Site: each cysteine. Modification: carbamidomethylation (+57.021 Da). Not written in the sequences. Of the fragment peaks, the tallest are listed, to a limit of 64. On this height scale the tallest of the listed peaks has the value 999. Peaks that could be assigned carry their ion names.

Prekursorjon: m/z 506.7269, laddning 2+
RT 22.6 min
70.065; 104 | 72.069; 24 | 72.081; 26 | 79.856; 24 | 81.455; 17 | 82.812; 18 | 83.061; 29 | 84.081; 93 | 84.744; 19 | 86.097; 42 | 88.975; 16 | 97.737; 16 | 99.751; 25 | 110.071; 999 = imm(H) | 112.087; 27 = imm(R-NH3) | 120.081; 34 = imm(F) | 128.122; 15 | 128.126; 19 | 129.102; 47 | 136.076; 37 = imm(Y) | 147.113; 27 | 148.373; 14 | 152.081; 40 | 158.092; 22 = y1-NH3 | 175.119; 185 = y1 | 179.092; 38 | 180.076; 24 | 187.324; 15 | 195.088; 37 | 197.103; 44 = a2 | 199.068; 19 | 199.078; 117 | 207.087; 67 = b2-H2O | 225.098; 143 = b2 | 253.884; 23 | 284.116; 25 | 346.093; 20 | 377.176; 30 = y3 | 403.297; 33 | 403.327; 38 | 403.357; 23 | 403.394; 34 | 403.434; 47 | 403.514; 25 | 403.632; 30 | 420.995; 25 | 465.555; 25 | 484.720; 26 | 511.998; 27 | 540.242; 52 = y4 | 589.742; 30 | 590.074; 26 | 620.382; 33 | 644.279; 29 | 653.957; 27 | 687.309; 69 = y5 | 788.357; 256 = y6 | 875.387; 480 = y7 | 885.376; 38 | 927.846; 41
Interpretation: HSTFYSDR, probability 99%
Modified residues: none
Chemical formula: C44H61N13O15
Theoretical neutral mass: 1011.4410 Da
Precursor mass error: -1.7 ppm
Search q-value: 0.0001
Order taken from the database: S6-D7

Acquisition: Species sampled: Schistosoma mansoni. The sample: material: esophageal fragment of adult worm; time: adult, 45 days after mouse infection. The sample was digested using trypsin. The instrument in this experiment was Q Exactive HF.